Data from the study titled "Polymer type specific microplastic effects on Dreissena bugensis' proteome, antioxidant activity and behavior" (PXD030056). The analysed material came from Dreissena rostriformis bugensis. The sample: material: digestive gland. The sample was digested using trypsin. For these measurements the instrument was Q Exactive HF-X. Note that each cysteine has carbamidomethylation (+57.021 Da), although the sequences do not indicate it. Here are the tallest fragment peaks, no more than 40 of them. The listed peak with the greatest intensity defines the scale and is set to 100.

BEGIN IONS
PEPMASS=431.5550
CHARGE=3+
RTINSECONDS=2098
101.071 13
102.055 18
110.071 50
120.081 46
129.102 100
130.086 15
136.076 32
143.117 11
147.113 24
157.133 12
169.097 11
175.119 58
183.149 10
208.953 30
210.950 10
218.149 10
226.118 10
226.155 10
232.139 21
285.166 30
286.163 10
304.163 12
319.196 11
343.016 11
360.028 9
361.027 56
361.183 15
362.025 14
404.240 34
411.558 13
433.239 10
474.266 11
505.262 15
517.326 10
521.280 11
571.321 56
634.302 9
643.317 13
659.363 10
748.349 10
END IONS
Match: RQFINEGETAK - 90%
Chemical formula: C55H89N17O19
Intensity explained: 40%
Bonds covered: 7 of 10
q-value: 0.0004
Source protein: Ig-like domain-containing protein (DPMN_189468, A0A9D4DS04)
Observed mass: 1291.643 Da
Assignments: 147.113 y1 | 218.149 y2 | 319.196 y3 | 505.262 y5 | 634.302 y6 | 748.349 y7 | 285.166 b2 | 659.363 b5 | 129.102 y1-18 | 130.086 y1-17 | 404.240 a3 | 101.071 Q immonium | 102.055 E immonium | 120.081 F immonium